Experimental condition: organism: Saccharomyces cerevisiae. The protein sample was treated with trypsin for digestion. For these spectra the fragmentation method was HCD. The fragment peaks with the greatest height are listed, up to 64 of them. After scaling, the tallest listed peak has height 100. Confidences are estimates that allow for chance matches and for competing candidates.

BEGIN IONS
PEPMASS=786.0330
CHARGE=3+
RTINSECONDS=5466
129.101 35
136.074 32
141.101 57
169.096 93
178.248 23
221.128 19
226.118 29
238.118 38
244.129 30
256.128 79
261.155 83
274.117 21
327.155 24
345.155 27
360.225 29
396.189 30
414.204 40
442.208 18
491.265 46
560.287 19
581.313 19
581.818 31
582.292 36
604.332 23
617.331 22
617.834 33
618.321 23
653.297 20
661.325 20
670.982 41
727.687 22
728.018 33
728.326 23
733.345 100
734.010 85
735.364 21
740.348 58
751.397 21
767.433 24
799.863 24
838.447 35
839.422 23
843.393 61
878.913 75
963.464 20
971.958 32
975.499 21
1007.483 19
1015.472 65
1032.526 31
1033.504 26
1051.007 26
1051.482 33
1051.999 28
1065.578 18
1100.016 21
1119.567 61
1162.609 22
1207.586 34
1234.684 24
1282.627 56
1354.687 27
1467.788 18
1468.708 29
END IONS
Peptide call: GTPASWASMNAYSGHSFIMVNK - high, 99%
Calculated mass: 2355.0776 Da
Mass error: -0.2 ppm
Share of listed intensity explained: 58%
Bond coverage: 15 of 21
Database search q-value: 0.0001
Precursor neutral mass: 2355.077 Da
Peak assignments:
129.101	y1-H2O
136.074	imm(Y)
141.101	internal PA-CO
169.096	internal PA
238.118	b3-H2O
244.129	y2-NH3
256.128	b3
261.155	y2
274.117	internal SW
345.155	internal ASW
360.225	y3
396.189	b5-H2O
414.204	b5
442.208	internal PASW
491.265	y4
560.287	y10²⁺
653.297	b7-H2O
733.345	y20³⁺
740.348	b8-H2O
799.863	y14²⁺
838.447	y7
843.393	y15²⁺
878.913	y16²⁺
971.958	y17²⁺
975.499	y8
1015.472	y18²⁺
1032.526	y9
1119.567	y10
1282.627	y11